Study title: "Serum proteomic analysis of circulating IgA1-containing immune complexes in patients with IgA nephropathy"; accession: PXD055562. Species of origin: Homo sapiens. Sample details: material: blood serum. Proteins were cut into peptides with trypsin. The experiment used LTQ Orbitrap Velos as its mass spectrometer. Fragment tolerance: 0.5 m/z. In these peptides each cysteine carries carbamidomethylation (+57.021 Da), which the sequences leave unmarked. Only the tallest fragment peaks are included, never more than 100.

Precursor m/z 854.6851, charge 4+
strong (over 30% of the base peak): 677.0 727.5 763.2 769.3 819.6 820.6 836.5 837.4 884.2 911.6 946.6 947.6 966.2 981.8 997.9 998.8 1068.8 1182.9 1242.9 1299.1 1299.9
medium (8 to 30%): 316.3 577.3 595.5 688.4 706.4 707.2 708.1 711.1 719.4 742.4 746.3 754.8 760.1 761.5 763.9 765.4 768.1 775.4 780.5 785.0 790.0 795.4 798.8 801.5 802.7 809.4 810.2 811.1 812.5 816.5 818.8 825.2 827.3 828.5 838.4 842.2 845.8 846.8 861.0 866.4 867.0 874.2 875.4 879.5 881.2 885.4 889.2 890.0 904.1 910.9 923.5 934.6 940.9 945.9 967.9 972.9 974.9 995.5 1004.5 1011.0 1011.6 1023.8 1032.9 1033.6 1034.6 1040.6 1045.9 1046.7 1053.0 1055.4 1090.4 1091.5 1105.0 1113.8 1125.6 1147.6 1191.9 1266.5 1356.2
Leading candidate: DYQELMNTKLALDLEIATYRTLLEGEESR with an M+1 precursor (outside chance, 30%) / DYQELMN(+0.98)TKLALDLEIATYRTLLEGEESR (outside chance, 10%) / DYQ(+0.98)ELMNTKLALDLEIATYRTLLEGEESR (outside chance, 5%)
Precursor neutral mass: 3414.711 Da (M+1 peak)
Fragment assignments, taking the likeliest candidate: y5 (577.3), y11++ (677.0), y6-H2O (688.4), y6 (706.4), b12++ (711.1), y13++ (763.2), b6 (780.5), y7 or y14++ (819.6), b14++ (825.2), y15++ (884.2), y16++ (940.9), b25+++ (966.2), b17++ (981.8), b8 (995.5), y19++ (1090.4), b19++ (1113.8), b20-H2O++ (1182.9), b20++ (1191.9), b22++ (1299.1)